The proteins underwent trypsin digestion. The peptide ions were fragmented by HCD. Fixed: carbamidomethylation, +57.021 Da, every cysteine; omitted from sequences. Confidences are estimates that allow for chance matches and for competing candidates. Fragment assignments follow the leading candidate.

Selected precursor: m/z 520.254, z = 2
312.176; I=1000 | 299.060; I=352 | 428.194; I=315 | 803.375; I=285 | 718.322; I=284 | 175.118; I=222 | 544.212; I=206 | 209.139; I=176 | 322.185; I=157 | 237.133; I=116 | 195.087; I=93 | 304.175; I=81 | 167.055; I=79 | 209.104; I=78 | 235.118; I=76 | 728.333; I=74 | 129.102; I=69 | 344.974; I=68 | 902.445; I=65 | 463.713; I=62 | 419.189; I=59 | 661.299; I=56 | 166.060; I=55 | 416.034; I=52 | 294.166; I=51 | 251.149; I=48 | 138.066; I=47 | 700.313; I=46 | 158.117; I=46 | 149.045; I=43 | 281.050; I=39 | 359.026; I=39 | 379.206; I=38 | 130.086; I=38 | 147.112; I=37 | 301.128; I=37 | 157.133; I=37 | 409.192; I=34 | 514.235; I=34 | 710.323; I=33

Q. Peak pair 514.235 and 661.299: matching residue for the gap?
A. For a gap of 147.064, the match is phenylalanine (F), with residue mass 147.068.

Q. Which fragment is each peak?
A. 157.13 -> a2, 175.12 -> y1, 195.09 -> internal HG, 209.10 -> internal AH, 294.17 -> y2-H2O, 304.18 -> b3-H2O, 312.18 -> y2, 322.19 -> b3, 379.21 -> b4, 409.19 -> y3-H2O, 419.19 -> y7-H2O²⁺, 428.19 -> y7²⁺, 463.71 -> y8²⁺, 514.24 -> y4, 661.30 -> y5, 700.31 -> y6-H2O, 710.32 -> b7-H2O, 718.32 -> y6, 728.33 -> b7

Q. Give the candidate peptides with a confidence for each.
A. LAHGFSN[Deamidated]HR, probability 99%

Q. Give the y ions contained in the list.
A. y1, y2, y4, y5, y6, y7 and y8.